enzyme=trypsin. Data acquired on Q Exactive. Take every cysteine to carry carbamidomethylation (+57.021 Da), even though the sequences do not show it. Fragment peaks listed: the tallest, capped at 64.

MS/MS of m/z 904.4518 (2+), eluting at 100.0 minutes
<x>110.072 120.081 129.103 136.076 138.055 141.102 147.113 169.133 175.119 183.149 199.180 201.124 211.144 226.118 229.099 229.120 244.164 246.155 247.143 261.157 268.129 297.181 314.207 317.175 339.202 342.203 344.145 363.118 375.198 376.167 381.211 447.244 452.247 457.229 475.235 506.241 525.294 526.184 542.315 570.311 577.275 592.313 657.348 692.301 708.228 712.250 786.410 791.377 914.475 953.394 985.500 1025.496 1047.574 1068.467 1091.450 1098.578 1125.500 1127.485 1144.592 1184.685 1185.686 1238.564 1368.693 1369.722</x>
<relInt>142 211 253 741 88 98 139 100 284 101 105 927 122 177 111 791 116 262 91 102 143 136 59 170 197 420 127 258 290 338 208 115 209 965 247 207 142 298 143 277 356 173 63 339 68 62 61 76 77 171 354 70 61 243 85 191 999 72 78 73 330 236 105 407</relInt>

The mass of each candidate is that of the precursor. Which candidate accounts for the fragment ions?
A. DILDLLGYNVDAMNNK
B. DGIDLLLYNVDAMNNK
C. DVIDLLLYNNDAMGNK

Answer: A
b and y ions with a match: 14 for A, 8 for B and 2 for C.

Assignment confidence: 0.99
Fragment assignments:
* 147.113 = y1
* 261.157 = y2
* 375.198 = y3
* 506.241 = y4
* 577.275 = y5
* 692.301 = y6
* 791.377 = y7
* 1068.467 = y9
* 1125.500 = y10
* 1238.564 = y11
* 229.120 = b2
* 342.203 = b3
* 457.229 = b4
* 570.311 = b5
* 129.103 = y1-H2O
* 1098.578 = b10-H2O
* 201.124 = a2
* 314.207 = a3
* 542.315 = a5
* 136.076 = immonium Y